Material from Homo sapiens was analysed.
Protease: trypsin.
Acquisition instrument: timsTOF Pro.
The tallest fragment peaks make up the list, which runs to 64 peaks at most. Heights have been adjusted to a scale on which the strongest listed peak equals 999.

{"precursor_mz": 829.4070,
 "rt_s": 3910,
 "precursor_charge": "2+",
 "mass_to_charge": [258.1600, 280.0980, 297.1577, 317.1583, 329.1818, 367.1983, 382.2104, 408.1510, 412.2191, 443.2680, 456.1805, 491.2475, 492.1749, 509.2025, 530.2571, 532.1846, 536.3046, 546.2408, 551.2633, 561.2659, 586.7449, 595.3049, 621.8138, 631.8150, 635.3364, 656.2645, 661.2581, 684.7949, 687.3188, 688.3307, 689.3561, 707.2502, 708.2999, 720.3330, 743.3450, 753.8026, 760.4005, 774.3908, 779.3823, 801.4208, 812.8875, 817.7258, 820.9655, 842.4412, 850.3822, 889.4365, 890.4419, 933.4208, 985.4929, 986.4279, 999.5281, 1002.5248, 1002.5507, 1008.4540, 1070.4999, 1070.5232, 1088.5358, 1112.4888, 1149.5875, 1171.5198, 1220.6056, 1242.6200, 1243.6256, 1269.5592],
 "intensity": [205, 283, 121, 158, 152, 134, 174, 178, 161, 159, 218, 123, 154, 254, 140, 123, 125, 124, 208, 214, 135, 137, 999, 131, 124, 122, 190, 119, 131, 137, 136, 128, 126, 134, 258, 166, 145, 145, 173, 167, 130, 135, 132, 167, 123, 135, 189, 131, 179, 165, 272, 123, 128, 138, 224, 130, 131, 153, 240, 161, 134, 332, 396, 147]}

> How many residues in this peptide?
14 residues.

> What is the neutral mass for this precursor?
1656.799 Da, where the mass equals 2 times (m/z − 1.00728).

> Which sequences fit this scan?
LFDANKAELFTQSC[+71.0371] (99%)

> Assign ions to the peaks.
280.10 -> y2 | 408.15 -> y3 | 492.17 -> y4-NH3 | 509.20 -> y4 | 561.27 -> b5 | 656.26 -> y5 | 689.36 -> b6 | 760.40 -> b7 | 889.44 -> b8 | 985.49 -> b9-NH3 | 1002.52 -> b9 | 1149.59 -> b10

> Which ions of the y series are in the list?
y2, y3, y4 and y5.

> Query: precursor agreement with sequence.
Theoretical m/z 829.3982; mass error +10.7 ppm.